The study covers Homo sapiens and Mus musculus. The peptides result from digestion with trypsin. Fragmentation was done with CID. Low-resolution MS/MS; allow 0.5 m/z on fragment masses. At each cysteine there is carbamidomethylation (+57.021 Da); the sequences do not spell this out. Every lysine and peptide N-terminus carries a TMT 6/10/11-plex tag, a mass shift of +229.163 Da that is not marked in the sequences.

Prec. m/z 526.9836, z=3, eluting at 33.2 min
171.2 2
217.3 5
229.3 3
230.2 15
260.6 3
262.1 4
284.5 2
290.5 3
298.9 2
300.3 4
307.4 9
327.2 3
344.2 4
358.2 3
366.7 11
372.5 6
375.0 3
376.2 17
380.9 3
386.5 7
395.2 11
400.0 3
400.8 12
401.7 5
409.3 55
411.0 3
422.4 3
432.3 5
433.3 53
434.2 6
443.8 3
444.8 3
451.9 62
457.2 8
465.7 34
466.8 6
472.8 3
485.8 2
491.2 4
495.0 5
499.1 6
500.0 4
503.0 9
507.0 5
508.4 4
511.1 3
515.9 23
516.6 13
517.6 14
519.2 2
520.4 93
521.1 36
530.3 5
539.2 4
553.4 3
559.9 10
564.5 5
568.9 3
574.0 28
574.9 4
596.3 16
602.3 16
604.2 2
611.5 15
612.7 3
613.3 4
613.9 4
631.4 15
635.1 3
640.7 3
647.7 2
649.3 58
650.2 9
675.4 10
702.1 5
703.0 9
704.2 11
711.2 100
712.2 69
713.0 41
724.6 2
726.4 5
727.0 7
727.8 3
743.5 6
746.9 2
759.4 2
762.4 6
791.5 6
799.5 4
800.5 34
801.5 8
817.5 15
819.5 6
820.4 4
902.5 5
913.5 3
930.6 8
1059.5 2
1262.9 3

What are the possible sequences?
- RVQFGIESGK - almost certain

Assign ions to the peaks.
{"307.4": "b_3++", "376.2": "y_1+", "409.3": "b_5++", "433.3": "y_2+", "434.2": "y_2+ isotope", "465.7": "b_6++", "520.4": "y_3+", "521.1": "parent-H2O+++", "530.3": "b_7++", "574.0": "b_8++", "596.3": "b_3-NH3+", "602.3": "b_9++", "613.3": "b_3+", "631.4": "y_4-H2O+", "649.3": "y_4+", "650.2": "y_4+ isotope", "762.4": "y_5+", "799.5": "b_5-H2O+", "817.5": "b_5+", "819.5": "y_6+", "930.6": "b_6+", "1059.5": "b_7+"}

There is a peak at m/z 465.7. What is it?
At m/z 465.7: b_6++, corresponding to the first 6 residues (RVQFGI), charge 2+.

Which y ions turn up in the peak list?
y1, y2, y3, y4, y5 and y6.

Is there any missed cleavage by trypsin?
1 missed: after R1.

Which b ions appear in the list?
b3, b5, b6, b7, b8 and b9.